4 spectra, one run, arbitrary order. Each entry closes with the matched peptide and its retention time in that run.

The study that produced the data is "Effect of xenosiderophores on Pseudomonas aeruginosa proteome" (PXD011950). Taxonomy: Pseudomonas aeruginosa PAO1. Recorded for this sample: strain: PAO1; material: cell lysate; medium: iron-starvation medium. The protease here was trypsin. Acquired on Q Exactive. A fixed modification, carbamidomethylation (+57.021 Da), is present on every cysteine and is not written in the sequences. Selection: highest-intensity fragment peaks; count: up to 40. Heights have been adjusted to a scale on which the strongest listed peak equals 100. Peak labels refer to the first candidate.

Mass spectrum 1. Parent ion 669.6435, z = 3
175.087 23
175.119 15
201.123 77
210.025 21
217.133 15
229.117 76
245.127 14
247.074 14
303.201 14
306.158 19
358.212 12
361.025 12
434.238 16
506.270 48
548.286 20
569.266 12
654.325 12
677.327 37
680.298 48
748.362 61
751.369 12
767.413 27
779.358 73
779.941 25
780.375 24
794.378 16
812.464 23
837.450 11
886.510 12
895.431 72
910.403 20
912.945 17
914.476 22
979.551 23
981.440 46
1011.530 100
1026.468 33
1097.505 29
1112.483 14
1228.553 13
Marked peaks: {"b7": 779.358, "y8": 895.431, "y7": 748.362, "b6": 680.298, "b9": 981.440, "y6": 677.327, "y9": 1026.468, "y10": 1097.505, "y5": 548.286, "b8": 910.403, "y4": 434.238, "y3": 303.201, "b10": 1112.483, "y11": 1228.553, "a7": 751.369}
Candidate: LHEGDQVMAMFAENMGVK
How sure: near certain
RT: 124.4 min

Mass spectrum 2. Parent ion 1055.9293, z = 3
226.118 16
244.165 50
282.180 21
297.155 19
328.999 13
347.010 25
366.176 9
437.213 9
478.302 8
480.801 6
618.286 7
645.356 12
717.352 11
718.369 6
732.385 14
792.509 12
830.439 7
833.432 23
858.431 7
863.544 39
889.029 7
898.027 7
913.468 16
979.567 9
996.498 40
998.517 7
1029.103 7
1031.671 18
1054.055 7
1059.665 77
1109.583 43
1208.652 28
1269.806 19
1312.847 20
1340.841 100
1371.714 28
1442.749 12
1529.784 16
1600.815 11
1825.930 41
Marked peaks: {"b14": 1340.841, "b11": 1059.665, "y2": 244.165, "y11": 1109.583, "y18": 1825.930, "y10": 996.498, "b9": 863.544, "y13": 1371.714, "y12": 1208.652, "y9": 833.432, "PAL internal": 282.180, "a14": 1312.847, "APQ internal": 297.155, "b13": 1269.806, "a11": 1031.671, "y18 2+": 913.468, "PQ internal": 226.118, "y15": 1529.784, "y8": 732.385, "y7": 645.356, "y14": 1442.749, "b8": 792.509, "y16": 1600.815, "b20 2+": 979.567, "PVPLA internal": 478.302, "b19-H2O 2+": 889.029, "PQASAY internal": 618.286, "b21 2+": 1029.103, "y21 2+": 1054.055, "b19 2+": 898.027, "b10 2+": 480.801}
Candidate: LLRGPALAAPVPLAPQASAYVIYTSGSTGVPK
How sure: near certain
RT: 119.8 min

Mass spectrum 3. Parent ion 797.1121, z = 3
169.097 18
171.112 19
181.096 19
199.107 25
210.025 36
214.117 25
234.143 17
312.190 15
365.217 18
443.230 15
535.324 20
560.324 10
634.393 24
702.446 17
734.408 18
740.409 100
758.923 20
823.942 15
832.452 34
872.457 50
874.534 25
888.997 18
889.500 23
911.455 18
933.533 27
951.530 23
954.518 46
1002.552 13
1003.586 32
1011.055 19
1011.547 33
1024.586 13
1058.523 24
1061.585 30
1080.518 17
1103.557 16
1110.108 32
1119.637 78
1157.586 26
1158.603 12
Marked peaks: {"y21 3+": 740.409, "y18 2+": 954.518, "y16 2+": 832.452, "y10": 1003.586, "y21 2+": 1110.108, "y20 2+": 1061.585, "y9": 874.534, "y17 2+ M+1": 889.500, "y15 2+": 758.923, "b2": 171.112, "y19 2+": 1011.055, "y17 2+": 888.997, "y2": 234.143, "y7": 702.446, "PTLM internal": 443.230, "IPT internal": 312.190, "y16-NH3 2+": 823.942, "y19-NH3 2+": 1002.552}
Candidate: GIPTLMLFKDGNVEATKVGALSK
How sure: near certain
RT: 122.2 min

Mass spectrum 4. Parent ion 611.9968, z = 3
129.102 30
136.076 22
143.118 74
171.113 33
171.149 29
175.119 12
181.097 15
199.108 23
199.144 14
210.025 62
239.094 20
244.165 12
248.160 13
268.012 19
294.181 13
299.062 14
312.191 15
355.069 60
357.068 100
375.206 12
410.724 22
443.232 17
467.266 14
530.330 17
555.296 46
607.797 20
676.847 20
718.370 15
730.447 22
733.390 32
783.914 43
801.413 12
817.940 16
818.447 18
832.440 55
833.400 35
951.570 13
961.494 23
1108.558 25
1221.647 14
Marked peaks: {"a2": 143.118, "y15 2+": 832.440, "y15 3+": 555.296, "y14 2+": 783.914, "y8": 833.400, "b2": 171.113, "y13 2+": 733.390, "y1-H2O": 129.102, "y10": 1108.558, "y9": 961.494, "y12 2+": 676.847, "PTLM internal": 443.232, "y7": 718.370, "IPT internal": 312.191, "y11": 1221.647, "y2": 248.160, "IPT-H2O internal": 294.181}
Candidate: GIPTLMLFKDGNVEATK
How sure: near certain
RT: 112.4 min